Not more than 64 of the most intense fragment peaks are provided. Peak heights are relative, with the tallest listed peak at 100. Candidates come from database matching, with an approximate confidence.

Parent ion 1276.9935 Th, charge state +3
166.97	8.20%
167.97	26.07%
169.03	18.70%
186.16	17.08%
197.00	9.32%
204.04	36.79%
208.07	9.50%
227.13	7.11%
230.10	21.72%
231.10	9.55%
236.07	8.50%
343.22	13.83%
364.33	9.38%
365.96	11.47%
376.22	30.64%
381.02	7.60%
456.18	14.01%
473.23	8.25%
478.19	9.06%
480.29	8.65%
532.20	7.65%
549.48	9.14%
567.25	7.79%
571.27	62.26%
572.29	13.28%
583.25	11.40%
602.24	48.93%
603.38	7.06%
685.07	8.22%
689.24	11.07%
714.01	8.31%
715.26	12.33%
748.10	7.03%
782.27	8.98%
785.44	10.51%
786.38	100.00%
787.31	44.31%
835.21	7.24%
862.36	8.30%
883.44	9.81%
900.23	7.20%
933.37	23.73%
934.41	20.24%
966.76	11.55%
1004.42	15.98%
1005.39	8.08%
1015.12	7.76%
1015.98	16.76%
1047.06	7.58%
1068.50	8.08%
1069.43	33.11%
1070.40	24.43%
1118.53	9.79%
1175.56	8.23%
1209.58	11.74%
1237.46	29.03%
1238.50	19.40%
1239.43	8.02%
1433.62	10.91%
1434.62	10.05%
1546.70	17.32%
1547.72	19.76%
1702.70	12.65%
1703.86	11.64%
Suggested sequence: [TMT6plex]-ILDPNTGEPAPVLSS[Phospho]PPPADVSTFLAFPSPEK[TMT6plex] (prob. 75%); [TMT6plex]-ILDPNTGEPAPVLS[Phospho]SPPPADVSTFLAFPSPEK[TMT6plex] (prob. 15%); [TMT6plex]-ILDPNTGEPAPVLSSPPPADVS[Phospho]TFLAFPSPEK[TMT6plex] (prob. 5%)
Same sequence; the site is what is uncertain.
Protein match: Ran GTPase-activating protein 1 (RANGAP1, P46060)
Peak annotations, assuming the first: 343.22 is b1, 376.22 is y1, 456.18 is b2, 571.27 is b3, 572.29 is b3 iso1, 602.24 is y3, 603.38 is y3 iso1, 689.24 is y4, 782.27 is b5, 786.38 is y5, 787.31 is y5 iso1, 883.44 is b6, 900.23 is b16-H3PO4++, 933.37 is y6, 966.76 is y16++, 1004.42 is y7, 1005.39 is y7 iso1, 1015.12 is y17++, 1069.43 is b8, 1070.40 is b8 iso1, 1209.58 is a10, 1237.46 is b10, 1238.50 is b10 iso1, 1433.62 is b12, 1546.70 is b13, 1547.72 is b13 iso1, 1702.70 is b15-H3PO4, 1703.86 is b15-H3PO4 iso1

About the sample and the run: Sample species: Homo sapiens. The sample: material: liver biopsy; clinical group: chronic hepatitis C virus infection; treatment: before and after direct-acting antiviral therapy mixed in TMT plex. Mass spectrometer used: Orbitrap Fusion. Fragments were measured at unit resolution, so match them within 0.5 m/z.